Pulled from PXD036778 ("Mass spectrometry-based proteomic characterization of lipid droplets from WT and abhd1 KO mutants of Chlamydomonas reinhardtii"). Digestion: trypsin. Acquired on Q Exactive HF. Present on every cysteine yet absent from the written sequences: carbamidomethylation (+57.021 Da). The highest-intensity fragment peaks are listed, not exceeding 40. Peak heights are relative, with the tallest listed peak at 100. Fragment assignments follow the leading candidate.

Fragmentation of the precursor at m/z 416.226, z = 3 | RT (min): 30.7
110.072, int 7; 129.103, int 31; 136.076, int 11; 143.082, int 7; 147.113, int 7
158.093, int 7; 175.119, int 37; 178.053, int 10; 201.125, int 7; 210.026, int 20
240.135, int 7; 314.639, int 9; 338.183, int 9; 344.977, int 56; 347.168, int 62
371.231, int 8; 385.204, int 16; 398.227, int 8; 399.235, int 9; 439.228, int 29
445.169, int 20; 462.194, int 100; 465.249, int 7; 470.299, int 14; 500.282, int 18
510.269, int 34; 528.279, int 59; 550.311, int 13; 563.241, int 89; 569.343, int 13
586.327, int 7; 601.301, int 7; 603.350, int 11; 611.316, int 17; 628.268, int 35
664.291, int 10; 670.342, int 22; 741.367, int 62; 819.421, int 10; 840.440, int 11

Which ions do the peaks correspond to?
* 462.194 = y4
* 563.241 = y5
* 347.168 = y3
* 175.119 = y1
* 445.169 = y4-NH3
* 470.299 = b4
* 664.291 = y6
* 371.231 = b3
* 158.093 = y1-NH3

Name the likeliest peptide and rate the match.
1. LKEVLTTN(deam)GDR (confidence 99%)

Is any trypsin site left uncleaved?
Uncut after K2; total 1.